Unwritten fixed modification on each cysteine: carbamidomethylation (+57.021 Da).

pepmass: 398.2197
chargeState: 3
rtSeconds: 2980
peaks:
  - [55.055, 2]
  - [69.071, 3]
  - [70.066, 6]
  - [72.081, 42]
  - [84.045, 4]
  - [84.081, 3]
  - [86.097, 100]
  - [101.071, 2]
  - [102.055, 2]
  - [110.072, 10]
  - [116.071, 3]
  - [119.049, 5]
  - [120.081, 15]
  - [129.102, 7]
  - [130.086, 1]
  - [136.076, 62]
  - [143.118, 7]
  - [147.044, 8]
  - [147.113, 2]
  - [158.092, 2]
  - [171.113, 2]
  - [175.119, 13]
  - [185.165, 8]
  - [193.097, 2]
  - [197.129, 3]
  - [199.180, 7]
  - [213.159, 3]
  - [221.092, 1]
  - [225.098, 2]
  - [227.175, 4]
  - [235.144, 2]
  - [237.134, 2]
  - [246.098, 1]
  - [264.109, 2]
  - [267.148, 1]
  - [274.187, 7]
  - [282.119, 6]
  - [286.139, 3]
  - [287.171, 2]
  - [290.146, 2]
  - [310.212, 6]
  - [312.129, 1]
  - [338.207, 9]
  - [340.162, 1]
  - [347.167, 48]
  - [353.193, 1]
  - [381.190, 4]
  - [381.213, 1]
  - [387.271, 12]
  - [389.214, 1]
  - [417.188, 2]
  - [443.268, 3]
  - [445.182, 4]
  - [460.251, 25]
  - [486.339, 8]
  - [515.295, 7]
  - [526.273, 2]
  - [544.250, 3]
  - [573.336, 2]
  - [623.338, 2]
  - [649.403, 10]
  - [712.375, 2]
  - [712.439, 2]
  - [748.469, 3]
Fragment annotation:
  72.08 imm V
  86.10 imm L/I
  110.07 imm H
  136.08 imm Y
  158.09 y1-NH3
  175.12 y1
  185.17 internal VL-CO
  193.10 a2
  213.16 internal VL
  221.09 b2
  225.10 internal SH
  237.13 internal HV
  264.11 internal GSH-H2O
  274.19 y2
  282.12 internal GSH
  381.19 internal GSHV
  387.27 y3
  417.19 a4
  443.27 y7++
  445.18 b4
  486.34 y4
  515.30 y9++
  544.25 b5
  649.40 y5
  748.47 y6
Match: YGSHVYVLVR 0.99
Modified residues: none
Formula: C56H85N15O14
Calculated mass: 1191.6400 Da
Matched intensity: 61%
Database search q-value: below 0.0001
Source protein: Thioredoxin reductase (CNAG_05847, J9VRX9)
Residues: 204-213
Neutral mass: 1191.637 Da

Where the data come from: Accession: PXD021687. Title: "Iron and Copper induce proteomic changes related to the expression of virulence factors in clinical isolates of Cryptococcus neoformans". The sample was sourced from Cryptococcus neoformans VNI. Digestion: trypsin. The spectra were recorded on Q Exactive HF.